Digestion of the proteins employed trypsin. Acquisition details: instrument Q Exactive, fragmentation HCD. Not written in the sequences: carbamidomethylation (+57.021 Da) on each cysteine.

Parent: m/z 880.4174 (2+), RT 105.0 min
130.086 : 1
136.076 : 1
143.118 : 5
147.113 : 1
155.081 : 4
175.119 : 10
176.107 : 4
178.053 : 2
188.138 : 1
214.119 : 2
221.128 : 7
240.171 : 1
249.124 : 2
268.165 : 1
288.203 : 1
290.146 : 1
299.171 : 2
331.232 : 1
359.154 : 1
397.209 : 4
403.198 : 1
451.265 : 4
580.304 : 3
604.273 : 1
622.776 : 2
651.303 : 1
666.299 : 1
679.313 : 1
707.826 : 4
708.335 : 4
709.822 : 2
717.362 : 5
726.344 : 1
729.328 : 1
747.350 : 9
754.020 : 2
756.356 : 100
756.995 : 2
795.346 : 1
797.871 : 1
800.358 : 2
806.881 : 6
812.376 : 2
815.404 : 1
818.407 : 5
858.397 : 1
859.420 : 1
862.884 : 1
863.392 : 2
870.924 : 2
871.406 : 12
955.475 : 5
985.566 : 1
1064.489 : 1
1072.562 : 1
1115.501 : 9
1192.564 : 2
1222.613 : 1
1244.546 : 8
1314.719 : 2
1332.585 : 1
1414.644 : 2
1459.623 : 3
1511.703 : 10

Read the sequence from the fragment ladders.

The precursor, m/z 880.4174 with charge state 2+, has neutral mass 1758.820 Da.

From the C-terminus, the y series, with water plus one proton (19.018) as its origin:
y1 175.119: +156.101 = R
y2 288.203: +113.084 = L/I
y3 451.265: +163.062 = Y
y4 580.304: +129.039 = E
y5 717.362: +137.058 = H
y6 818.407: +101.045 = T
y7 955.475: +137.068 = H
y8 1115.501: +160.026 = C(+57.02)
y9 1244.546: +129.045 = E
y11 1414.644: +170.098 = a gap that fits A + V, or G + L/I (order open)
y12 1511.703: +97.059 = P
Last y ion to whole peptide (MH+): 248.12 = a gap that fits F + T (order open)

b series read N-terminus first; origin at a proton (1.007):
b2 249.124: +248.117 = a gap that fits F + T (order open)
b4 403.198: +154.074 = a gap that fits G + P (order open)

Given the precursor mass, the b ion at 403.198 and the y ion at 1414.644 break bonds that are 57.01 apart: G
Given the precursor mass, the b ion at 403.198 and the y ion at 1244.546 break bonds that are 113.09 apart: L/I

Result: <gap 248.117>PGLECHTHEYLR, incomplete where a mass is shown. Leu and Ile weigh the same, so both are written L.

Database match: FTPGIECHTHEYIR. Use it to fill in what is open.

The gap of 248.117 is FT, calculated 248.116.
The whole peptide comes to 1758.815 Da, against 1758.820 measured.

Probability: 99%
Peak annotations:
mz,ion
136.076,imm Y
155.081,PG internal
175.119,y1
221.128,a2
249.124,b2
268.165,PGI internal
288.203,y2
397.209,PGIE internal
403.198,b4
451.265,y3
580.304,y4
622.776,y9(2+)
679.313,y10(2+)
707.826,y11(2+)
717.362,y5
747.350,y12-H2O(2+)
756.356,y12(2+)
797.871,y13-H2O(2+)
806.881,y13(2+)
818.407,y6
871.406,precursor-H2O(2+)
955.475,y7
1115.501,y8
1244.546,y9
1414.644,y11
1511.703,y12